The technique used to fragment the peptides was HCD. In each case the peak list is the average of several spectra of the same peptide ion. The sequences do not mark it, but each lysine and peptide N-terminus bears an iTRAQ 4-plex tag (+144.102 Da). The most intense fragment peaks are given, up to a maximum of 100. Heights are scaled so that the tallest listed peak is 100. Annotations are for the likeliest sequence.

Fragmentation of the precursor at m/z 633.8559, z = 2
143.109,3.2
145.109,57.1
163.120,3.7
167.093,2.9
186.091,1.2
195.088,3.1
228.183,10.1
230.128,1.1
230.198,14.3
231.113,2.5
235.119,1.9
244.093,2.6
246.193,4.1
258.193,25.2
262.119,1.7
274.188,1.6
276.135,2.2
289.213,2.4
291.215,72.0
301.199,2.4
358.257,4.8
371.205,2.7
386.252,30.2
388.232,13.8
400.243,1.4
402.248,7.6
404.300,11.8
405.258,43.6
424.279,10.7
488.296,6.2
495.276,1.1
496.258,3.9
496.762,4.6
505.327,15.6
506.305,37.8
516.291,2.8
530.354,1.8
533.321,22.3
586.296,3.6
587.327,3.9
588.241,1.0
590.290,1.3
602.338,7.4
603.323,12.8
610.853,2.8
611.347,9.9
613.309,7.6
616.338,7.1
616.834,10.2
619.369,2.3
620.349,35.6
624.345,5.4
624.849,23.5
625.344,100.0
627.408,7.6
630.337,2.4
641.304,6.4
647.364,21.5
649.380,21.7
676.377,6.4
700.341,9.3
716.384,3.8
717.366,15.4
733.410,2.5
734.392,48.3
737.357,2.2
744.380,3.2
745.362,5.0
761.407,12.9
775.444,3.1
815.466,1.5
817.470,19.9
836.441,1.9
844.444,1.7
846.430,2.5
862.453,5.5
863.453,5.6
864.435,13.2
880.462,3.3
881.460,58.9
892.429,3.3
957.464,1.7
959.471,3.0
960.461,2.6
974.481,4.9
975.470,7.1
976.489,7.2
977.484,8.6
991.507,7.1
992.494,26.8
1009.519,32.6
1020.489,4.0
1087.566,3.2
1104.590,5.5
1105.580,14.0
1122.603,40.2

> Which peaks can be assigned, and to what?
y_1 (291.22) | y_2 (405.26) | y_3 (506.31) | y_4 (620.35) | y_5 (734.39) | y_6 (881.46) | y_7 (1009.52) | b_1 (258.19) | b_2 (386.25) | b_3 (533.32) | b_4 (647.36) | b_5 (761.41) | b_6 (862.45) | b_7 (976.49) | y_1-NH3 (274.19) | y_2-NH3 (388.23) | y_3-H2O (488.30) | y_4-H2O (602.34) | y_4-NH3 (603.32) | y_5-H2O (716.38) | y_5-NH3 (717.37) | y_6-H2O (863.45) | y_6-NH3 (864.44) | y_7-H2O (991.51) | y_7-NH3 (992.49) | y_7-H2O 2+ (496.26) | b_3-NH3 (516.29) | b_4-NH3 (630.34) | b_5-NH3 (744.38) | b_6-H2O (844.44) | b_7-NH3 (959.47) | a_1 (230.20) | a_2 (358.26) | a_3 (505.33) | a_4 (619.37) | a_5 (733.41) | p-H2O 2+ (624.85) | p-NH3 2+ (625.34) | internal FN (262.12) | internal QF (276.14) | cleaved tag (145.11) | y_7-H2O 2+ isotope (496.76) | b_7-NH3 isotope (960.46) | b_7 isotope (977.48)

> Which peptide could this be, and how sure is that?
LQFNNTNK
Confidence: secure

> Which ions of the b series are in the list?
b1, b2, b3, b4, b5, b6 and b7.